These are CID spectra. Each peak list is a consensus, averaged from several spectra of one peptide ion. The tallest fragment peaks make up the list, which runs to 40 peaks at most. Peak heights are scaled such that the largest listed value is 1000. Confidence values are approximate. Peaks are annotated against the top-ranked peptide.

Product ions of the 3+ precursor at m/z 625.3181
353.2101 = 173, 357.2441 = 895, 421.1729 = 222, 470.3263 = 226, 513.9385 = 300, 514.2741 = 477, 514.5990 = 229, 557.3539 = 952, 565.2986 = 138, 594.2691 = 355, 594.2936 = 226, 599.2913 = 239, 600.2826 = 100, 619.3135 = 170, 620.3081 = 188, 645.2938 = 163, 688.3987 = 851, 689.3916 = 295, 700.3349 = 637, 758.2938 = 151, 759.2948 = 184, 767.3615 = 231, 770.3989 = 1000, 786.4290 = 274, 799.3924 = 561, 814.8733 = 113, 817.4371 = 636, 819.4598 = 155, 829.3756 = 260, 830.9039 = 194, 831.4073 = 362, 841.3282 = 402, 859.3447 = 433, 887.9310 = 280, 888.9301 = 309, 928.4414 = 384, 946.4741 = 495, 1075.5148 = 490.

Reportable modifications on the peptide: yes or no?
Yes, the peptide has carbamidomethylation on C5.

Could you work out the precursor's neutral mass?
Take the m/z, subtract 1.00728, multiply what remains by 3, and you get 1872.932 Da.

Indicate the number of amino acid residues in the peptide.
16 residues in total.

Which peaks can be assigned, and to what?
357.2441 → y3 +PLK
470.3263 → y4 +I
557.3539 → y5 +S
688.3987 → y6 +M
817.4371 → y7 +E
946.4741 → y8 +E
1075.5148 → y9 +E
830.9039 → y14^2
887.9310 → y15^2 +N
599.2913 → b5
700.3349 → b6 +T
799.3924 → b7 +V
928.4414 → b8 +E
619.3135 → parent-H2O^3
689.3916 → y6 M+1
831.4073 → y14^2 M+1

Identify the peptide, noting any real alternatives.
VNKPC(cam)TVEEEMSIPLK
ID confidence: 0.99

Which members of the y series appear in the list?
y3, y4, y5, y6, y7, y8, y9, y14 and y15.

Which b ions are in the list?
b5, b6, b7 and b8.

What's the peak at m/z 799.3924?
The ion at m/z 799.3924 is b7, corresponding to the first 7 residues (VNKPCTV), charge 1+.